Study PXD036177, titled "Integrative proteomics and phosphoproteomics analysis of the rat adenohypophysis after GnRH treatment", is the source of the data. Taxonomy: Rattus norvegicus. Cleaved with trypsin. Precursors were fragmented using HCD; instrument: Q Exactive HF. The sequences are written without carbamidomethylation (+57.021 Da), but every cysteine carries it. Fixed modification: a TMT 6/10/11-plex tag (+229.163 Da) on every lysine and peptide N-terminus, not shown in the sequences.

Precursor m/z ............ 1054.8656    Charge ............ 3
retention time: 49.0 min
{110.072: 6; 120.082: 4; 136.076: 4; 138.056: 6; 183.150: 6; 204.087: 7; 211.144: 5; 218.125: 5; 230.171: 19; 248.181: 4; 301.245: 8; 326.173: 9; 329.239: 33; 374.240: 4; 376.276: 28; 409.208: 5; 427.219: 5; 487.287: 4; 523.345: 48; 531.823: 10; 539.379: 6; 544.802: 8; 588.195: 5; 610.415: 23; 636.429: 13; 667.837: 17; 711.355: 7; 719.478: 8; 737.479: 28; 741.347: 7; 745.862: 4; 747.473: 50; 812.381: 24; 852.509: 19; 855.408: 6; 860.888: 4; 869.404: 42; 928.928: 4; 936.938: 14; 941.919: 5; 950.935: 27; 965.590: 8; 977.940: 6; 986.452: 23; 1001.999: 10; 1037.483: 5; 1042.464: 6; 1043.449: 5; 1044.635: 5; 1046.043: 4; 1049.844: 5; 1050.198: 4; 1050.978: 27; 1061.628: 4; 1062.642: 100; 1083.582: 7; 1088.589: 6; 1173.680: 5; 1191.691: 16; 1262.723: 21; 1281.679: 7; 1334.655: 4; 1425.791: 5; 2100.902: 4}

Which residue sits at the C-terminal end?
K, lysine.

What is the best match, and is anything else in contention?
1. VPLAHPEDMDSSDNYAEPLDTIFK	high

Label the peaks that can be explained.
376.276 y_1 +K, 523.345 y_2 +F, 636.429 y_3 +I, 737.479 y_4 +T, 852.509 y_5 +D, 965.590 y_6 +L, 1062.642 y_7 +P, 531.823 y_7^2, 1191.691 y_8 +E, 1262.723 y_9 +A, 1425.791 y_10 +Y, 329.239 b_1 +V, 539.379 b_3 +PL, 610.415 b_4 +A, 747.473 b_5 +H, 374.240 b_5^2, 487.287 b_7^2 +PE, 1088.589 b_8 +D, 544.802 b_8^2, 1334.655 b_10 +MD, 667.837 b_10^2, 711.355 b_11^2 +S, 812.381 b_13^2 +SD, 869.404 b_14^2 +N, 950.935 b_15^2 +Y, 986.452 b_16^2 +A, 1050.978 b_17^2 +E, 1044.635 y_7-H2O, 1173.680 y_8-H2O, 745.862 b_12-H2O^2, 860.888 b_14-NH3^2, 977.940 b_16-NH3^2, 1042.464 b_17-NH3^2, 301.245 a_1, 719.478 a_5, 183.150 internal PL-CO, 211.144 internal PL, 326.173 internal PLD, 427.219 internal PLDT, 588.195 internal PEDMD, 110.072 immonium H, 120.082 immonium F, 136.076 immonium Y, 230.171 intact tag

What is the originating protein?
Rho GTPase-activating protein 5 (Arhgap5, A6HBI5), residues 1077 to 1100.

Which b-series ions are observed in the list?
b1, b3, b4, b5, b7, b8, b10, b11, b13, b14, b15, b16 and b17.

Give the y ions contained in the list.
y1, y2, y3, y4, y5, y6, y7, y8, y9 and y10.